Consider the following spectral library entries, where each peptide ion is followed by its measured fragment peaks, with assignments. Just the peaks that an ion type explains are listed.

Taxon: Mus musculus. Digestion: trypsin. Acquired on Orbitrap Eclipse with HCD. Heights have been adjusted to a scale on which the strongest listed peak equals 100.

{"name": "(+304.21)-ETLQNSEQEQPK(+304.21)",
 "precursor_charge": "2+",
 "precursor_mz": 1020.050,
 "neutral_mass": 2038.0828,
 "masses": [305.214, 406.262, 434.257, 451.320, 507.309, 535.305, 548.373, 620.394, 630.378, 648.389, 658.421, 659.405, 676.432, 748.453, 776.448, 787.463, 805.475, 862.498, 890.491, 916.506, 933.533, 977.523, 1011.044, 1011.535, 1062.575, 1078.571, 1088.556, 1089.539, 1106.566, 1149.608, 1206.633, 1217.593, 1234.625, 1263.650, 1335.675, 1345.654, 1346.640, 1363.668, 1374.680, 1391.712, 1463.730, 1473.720, 1474.701, 1491.726, 1605.840],
 "heights": [10, 4, 24, 9, 3, 20, 100, 7, 3, 20, 8, 15, 10, 4, 22, 3, 8, 2, 16, 4, 8, 11, 7, 11, 5, 3, 3, 3, 20, 8, 3, 2, 16, 8, 2, 2, 5, 23, 3, 4, 6, 4, 6, 30, 5],
 "annotation": ["whole tag", "a1", "b1", "y1", "a2", "b2", "y2", "a3", "b3-H2O", "b3", "y3-H2O", "y3-NH3", "y3", "a4", "b4", "y4-H2O", "y4", "a5", "b5", "y5-NH3", "y5", "b6", "prec-H2O(2+)", "prec-NH3(2+)", "y6", "a7", "b7-H2O", "b7-NH3", "b7", "y7", "a8", "b8-NH3", "b8", "y8", "a9", "b9-H2O", "b9-NH3", "b9", "y9-NH3", "y9", "a10", "b10-H2O", "b10-NH3", "b10", "y11"]}
Match probability: 99%

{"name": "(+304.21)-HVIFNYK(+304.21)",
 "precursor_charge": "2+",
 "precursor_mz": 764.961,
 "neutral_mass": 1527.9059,
 "masses": [110.071, 262.119, 305.215, 414.279, 442.274, 451.320, 513.347, 541.342, 614.384, 626.432, 654.427, 711.400, 728.427, 756.448, 773.500, 801.495, 858.472, 875.495, 887.544, 915.538, 971.555, 988.580, 1050.606, 1078.601, 1087.648],
 "heights": [4, 2, 24, 39, 100, 28, 21, 84, 26, 8, 51, 3, 31, 5, 7, 21, 3, 50, 3, 25, 2, 38, 7, 13, 23],
 "annotation": ["imm H", "int FN", "whole tag", "a1", "b1", "y1", "a2", "b2", "y2", "a3", "b3", "y3-NH3", "y3", "prec-NH3(2+)", "a4", "b4", "y4-NH3", "y4", "a5", "b5", "y5-NH3", "y5", "a6", "b6", "y6"]}
Match probability: 99%

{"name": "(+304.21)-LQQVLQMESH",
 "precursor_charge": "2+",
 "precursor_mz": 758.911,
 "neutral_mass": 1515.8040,
 "masses": [110.071, 156.077, 225.098, 242.150, 243.109, 257.125, 261.091, 305.215, 341.219, 354.141, 356.193, 372.152, 390.304, 418.299, 469.277, 503.192, 518.362, 546.357, 613.240, 614.224, 631.251, 646.421, 674.416, 744.335, 745.490, 749.905, 756.458, 773.484, 843.402, 858.573, 869.540, 886.568, 986.633, 1014.627, 1082.493, 1145.667, 1246.715, 1274.709],
 "heights": [35, 87, 26, 9, 57, 5, 3, 10, 4, 14, 3, 11, 11, 39, 3, 15, 3, 41, 5, 12, 4, 10, 100, 10, 18, 3, 3, 92, 4, 4, 3, 59, 6, 39, 3, 11, 3, 13],
 "annotation": ["imm H", "y1", "y2-H2O", "int LQ", "y2", "int QQ", "int ME", "whole tag", "int QVL", "y3-H2O", "int QQV", "y3", "a1", "b1", "int QQVL", "y4", "a2", "b2", "y5-H2O", "y5-NH3", "y5", "a3", "b3", "y6", "a4", "prec-H2O(2+)", "b4-NH3", "b4", "y7", "a5", "b5-NH3", "b5", "a6", "b6", "y9-NH3", "b7", "a8", "b8"]}
Match probability: 99%